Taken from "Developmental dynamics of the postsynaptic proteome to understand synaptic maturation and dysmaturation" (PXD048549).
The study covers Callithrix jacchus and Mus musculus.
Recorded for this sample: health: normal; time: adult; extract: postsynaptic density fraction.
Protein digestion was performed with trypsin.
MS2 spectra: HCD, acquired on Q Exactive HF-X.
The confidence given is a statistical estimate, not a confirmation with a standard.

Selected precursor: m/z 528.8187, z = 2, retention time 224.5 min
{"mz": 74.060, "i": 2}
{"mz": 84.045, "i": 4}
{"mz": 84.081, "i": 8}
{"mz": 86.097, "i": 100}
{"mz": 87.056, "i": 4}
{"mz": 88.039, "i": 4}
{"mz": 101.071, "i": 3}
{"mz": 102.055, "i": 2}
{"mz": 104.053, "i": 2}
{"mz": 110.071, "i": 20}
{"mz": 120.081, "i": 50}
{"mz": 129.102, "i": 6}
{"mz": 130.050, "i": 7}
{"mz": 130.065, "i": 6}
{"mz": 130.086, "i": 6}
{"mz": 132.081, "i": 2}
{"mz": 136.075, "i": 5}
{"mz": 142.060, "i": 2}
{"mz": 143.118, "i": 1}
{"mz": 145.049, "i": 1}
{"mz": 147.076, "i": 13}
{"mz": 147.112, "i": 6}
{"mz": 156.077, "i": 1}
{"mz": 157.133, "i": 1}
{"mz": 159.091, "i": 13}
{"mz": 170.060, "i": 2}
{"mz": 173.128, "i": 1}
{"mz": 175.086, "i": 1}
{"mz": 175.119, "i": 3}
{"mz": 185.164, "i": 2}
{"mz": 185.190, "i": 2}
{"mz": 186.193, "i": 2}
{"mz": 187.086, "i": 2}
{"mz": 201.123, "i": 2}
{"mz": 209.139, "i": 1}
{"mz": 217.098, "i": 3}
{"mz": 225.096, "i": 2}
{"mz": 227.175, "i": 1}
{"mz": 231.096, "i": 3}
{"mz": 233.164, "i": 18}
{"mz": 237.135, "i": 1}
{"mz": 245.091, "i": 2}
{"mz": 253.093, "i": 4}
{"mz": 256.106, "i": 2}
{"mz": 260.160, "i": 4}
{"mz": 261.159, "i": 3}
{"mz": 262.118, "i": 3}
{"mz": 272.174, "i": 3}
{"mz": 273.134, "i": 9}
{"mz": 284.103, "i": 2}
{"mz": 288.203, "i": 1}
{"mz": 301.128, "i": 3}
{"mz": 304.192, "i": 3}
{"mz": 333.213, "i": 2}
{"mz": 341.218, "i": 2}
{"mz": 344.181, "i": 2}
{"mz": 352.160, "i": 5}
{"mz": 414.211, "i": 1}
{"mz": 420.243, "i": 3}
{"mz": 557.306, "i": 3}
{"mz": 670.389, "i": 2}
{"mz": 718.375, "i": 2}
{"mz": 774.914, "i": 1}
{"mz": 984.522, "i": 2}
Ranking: unknown
Precursor neutral mass: 1055.623 Da